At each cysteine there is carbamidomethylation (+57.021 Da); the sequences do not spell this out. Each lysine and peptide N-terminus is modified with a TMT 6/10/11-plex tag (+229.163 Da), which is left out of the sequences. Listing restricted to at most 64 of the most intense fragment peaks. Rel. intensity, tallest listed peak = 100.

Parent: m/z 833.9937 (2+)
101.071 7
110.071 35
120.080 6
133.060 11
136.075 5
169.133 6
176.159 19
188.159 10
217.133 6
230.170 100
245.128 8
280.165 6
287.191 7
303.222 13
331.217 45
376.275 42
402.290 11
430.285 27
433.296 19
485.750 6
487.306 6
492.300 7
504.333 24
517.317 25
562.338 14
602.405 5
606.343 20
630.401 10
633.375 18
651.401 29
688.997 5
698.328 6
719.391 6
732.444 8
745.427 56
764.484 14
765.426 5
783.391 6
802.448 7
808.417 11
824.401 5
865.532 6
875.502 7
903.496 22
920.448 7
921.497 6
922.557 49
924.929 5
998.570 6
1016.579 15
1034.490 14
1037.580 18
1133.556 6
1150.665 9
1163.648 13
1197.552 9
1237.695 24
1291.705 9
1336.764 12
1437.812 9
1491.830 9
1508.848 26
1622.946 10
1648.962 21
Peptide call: TVSLDGTLFQK
Match confidence: almost certain, 99%
Could also be: none
Mods: only the fixed ones; Monoisotopic mass: 1665.9707 Da; Cleavages seen: 10 of 10; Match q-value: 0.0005; Residues the ladder does not order: none
Peak annotations: 101.071 (imm Q) | 120.080 (imm F) | 230.170 (tag ion) | 303.222 (a1) | 331.217 (b1) | 376.275 (y1) | 402.290 (a2) | 430.285 (b2) | 487.306 (y2-NH3) | 504.333 (y2) | 517.317 (b3) | 602.405 (a4) | 630.401 (b4) | 651.401 (y3) | 745.427 (b5) | 764.484 (y4) | 802.448 (b6) | 865.532 (y5) | 875.502 (a7) | 903.496 (b7) | 922.557 (y6) | 998.570 (b8-H2O) | 1016.579 (b8) | 1037.580 (y7) | 1150.665 (y8) | 1163.648 (b9) | 1237.695 (y9) | 1291.705 (b10) | 1336.764 (y10)

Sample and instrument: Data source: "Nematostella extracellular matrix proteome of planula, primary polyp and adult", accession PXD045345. The sample was prepared from Nematostella vectensis. The sample: material: decellularized mesoglea (extracellular matrix). Protein cleavage by trypsin. Which instrument? Q Exactive.